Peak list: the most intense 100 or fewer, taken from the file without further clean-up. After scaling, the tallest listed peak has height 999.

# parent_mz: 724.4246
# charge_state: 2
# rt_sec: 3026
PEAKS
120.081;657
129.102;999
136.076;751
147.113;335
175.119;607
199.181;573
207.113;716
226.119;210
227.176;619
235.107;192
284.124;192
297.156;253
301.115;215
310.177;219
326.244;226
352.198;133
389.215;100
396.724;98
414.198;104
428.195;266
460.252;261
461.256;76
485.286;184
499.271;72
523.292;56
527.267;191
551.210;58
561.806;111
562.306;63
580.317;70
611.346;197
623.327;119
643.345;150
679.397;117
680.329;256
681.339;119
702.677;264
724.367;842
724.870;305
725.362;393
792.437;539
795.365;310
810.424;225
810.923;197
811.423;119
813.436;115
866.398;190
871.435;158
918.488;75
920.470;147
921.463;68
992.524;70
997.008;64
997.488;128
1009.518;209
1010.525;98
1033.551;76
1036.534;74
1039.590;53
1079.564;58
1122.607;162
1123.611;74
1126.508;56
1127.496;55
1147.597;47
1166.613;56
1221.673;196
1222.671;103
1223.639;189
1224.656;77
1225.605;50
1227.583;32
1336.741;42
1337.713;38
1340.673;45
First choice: LIVIEEKDVVYK
Confidence in the match: 99%
Modifications: none
Calculated mass: 1446.8334 Da
Precursor error: +0.9 ppm
Intensity explained: 32%
Bond coverage: 5 of 11
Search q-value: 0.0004
Source protein: E3 ubiquitin-protein ligase RNF213 (Rnf213, E9Q555)
Position in protein: 3107-3118
Precursor neutral mass: 1446.835 Da
Order taken from the database: E5-V10
Explained peaks: y1-H2O (129.102), immonium Y (136.076), b2 (227.176), a2 (199.181), y1 (147.113), b3 (326.244), y2 (310.177), y8 (1009.518), y10++ (611.346), y10 (1221.673), y9 (1122.607), b6-H2O (679.397), y9++ (561.806), y10 M+1 (1222.671), y8 M+1 (1010.525), y9 M+1 (1123.611), y9++ M+1 (562.306)
Probable co-eluting peptide: SFDNSPGELGSSSLPTAGYKR, charge 3, m/z 724.02; its peaks: y1 (175.119), b2 (235.107), b5 (551.210), y7 (792.437), y11 (1166.613), y12 (1223.639)

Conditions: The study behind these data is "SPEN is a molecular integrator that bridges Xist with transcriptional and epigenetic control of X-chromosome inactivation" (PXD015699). Origin (species): Mus musculus. Proteolysis: trypsin. Tandem mass spectra were obtained on Q Exactive HF-X by means of HCD fragmentation.